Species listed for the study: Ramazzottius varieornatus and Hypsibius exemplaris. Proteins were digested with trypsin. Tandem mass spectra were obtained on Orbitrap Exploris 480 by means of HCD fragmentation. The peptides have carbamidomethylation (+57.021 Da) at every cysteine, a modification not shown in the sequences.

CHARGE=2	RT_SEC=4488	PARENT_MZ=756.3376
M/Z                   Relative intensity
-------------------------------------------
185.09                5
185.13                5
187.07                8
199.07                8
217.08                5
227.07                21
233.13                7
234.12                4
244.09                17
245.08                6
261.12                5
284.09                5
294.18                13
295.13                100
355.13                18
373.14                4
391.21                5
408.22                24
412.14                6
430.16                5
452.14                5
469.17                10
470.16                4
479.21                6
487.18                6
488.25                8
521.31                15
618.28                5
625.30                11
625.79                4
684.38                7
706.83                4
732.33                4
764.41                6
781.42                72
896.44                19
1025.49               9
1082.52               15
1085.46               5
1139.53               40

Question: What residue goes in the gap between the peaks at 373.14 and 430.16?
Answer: gap=57.02; residue=glycine (G); residue mass=57.02

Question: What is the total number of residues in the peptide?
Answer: It contains 13 residues.

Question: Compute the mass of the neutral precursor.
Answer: Multiplying (m/z − 1.00728) by 2 gives a neutral mass of 1510.661 Da.

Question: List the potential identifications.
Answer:
#1 EDQGGEDPYLNFK	99%

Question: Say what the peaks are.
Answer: 187.07 int(GE); 217.08 a(2)+; 227.07 b(2)-H2O+; 233.13 int(PY-CO); 244.09 int(DQ); 245.08 b(2)+; 261.12 int(PY); 294.18 y(2)+; 355.13 b(3)-H2O+; 373.14 b(3)+; 408.22 y(3)+; 412.14 b(4)-H2O+; 430.16 b(4)+; 469.17 b(5)-H2O+; 470.16 b(5)-NH3+; 487.18 b(5)+; 488.25 int(PYLN); 521.31 y(4)+; 625.30 y(11)-H2O++; 625.79 y(11)-NH3++; 684.38 y(5)+; 764.41 y(6)-NH3+; 781.42 y(6)+; 896.44 y(7)+; 1025.49 y(8)+; 1082.52 y(9)+; 1139.53 y(10)+

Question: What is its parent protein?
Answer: CAHS15 (RvY_16825-1, A0A1D1W0X5, Ramazzottius varieornatus), residues 40 to 52.